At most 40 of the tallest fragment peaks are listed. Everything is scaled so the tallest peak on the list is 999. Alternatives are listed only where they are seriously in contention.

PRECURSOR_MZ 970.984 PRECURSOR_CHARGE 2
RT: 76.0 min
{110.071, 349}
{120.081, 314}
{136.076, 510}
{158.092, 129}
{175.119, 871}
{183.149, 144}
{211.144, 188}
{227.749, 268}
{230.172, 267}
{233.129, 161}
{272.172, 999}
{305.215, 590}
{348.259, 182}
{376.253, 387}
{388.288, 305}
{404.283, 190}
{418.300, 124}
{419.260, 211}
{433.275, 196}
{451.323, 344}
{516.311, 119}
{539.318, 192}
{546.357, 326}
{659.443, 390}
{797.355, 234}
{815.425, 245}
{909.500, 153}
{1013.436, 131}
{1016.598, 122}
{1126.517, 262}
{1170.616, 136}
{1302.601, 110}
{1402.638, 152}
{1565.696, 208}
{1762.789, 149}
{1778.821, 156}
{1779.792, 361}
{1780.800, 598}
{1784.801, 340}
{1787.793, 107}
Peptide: [+304.2071]-AYFELSEYMQAER 0.90
Monoisotopic mass: 1939.9311 Da; Share of listed intensity explained: 39%; Backbone bonds with an ion: 6 of 12; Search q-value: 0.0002; From protein: Cell division cycle protein 27 homolog (CDC27, P30260); Position in protein: 508-520; Protein's organism: Homo sapiens; Stretches of unproven order: F3-E4, S6-E7, Y8-E12
Annotated peaks:
{110.071, 349} unassigned
{120.081, 314} Imm-F
{136.076, 510} Imm-Y
{158.092, 129} y1-17
{175.119, 871} y1
{183.149, 144} unassigned
{211.144, 188} unassigned
{227.749, 268} unassigned
{230.172, 267} unassigned
{233.129, 161} unassigned
{272.172, 999} unassigned
{305.215, 590} intact tag
{348.259, 182} a1
{376.253, 387} b1
{388.288, 305} unassigned
{404.283, 190} unassigned
{418.300, 124} unassigned
{419.260, 211} unassigned
{433.275, 196} unassigned
{451.323, 344} unassigned
{516.311, 119} unassigned
{539.318, 192} b2
{546.357, 326} unassigned
{659.443, 390} unassigned
{797.355, 234} y6
{815.425, 245} b4
{909.500, 153} unassigned
{1013.436, 131} y8
{1016.598, 122} unassigned
{1126.517, 262} y9
{1170.616, 136} unassigned
{1302.601, 110} unassigned
{1402.638, 152} y11
{1565.696, 208} y12
{1762.789, 149} unassigned
{1778.821, 156} unassigned
{1779.792, 361} unassigned
{1780.800, 598} unassigned
{1784.801, 340} unassigned
{1787.793, 107} unassigned

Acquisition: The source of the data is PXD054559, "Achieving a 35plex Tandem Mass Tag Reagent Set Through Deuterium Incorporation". The sample is from Homo sapiens. The sample: material: cells. Proteolytic enzyme: trypsin. Fragmentation = HCD.